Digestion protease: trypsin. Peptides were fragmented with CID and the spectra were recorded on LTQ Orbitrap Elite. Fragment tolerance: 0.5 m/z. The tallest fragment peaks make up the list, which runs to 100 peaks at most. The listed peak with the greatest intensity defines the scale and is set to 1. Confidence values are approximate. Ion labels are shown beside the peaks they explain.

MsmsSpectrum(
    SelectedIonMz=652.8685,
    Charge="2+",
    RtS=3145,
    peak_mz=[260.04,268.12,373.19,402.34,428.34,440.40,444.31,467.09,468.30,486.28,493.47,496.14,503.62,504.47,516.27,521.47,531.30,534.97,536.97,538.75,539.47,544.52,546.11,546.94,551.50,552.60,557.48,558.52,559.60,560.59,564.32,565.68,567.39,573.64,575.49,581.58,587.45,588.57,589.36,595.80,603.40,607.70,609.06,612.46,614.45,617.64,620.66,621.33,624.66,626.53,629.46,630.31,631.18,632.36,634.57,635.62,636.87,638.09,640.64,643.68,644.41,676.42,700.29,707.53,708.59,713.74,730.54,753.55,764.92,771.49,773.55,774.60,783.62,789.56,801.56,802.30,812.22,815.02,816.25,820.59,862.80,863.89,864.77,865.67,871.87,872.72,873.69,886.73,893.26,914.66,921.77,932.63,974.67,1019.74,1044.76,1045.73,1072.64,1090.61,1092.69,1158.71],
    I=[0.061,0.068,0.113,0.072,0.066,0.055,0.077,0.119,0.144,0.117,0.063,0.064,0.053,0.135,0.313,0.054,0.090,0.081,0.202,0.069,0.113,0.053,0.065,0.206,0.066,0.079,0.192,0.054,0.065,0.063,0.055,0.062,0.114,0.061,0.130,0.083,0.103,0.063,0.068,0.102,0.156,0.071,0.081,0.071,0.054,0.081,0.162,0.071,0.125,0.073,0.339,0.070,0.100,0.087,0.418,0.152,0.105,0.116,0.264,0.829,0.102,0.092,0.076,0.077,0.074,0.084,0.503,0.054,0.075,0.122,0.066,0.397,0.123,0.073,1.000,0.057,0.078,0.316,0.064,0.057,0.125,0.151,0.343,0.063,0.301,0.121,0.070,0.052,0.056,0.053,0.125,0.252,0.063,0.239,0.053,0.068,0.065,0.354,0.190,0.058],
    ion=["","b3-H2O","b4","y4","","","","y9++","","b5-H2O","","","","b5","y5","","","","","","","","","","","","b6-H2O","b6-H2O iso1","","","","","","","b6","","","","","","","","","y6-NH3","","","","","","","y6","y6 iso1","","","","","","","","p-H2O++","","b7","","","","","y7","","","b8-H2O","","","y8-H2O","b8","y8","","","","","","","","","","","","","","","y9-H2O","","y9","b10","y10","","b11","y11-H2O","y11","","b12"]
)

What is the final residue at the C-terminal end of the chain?
Lysine [K].

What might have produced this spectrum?
ITASMATINAALK (confidence 99%)

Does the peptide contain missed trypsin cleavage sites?
No missed sites.

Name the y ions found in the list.
y4, y5, y6, y7, y8, y9, y10 and y11.

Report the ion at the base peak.
The peak at m/z 801.56 comes from y8, that is, the last 8 residues (ATINAALK), charge 1+.

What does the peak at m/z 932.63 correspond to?
m/z 932.63 corresponds to y9, i.e. the last 9 residues (MATINAALK), charge 1+.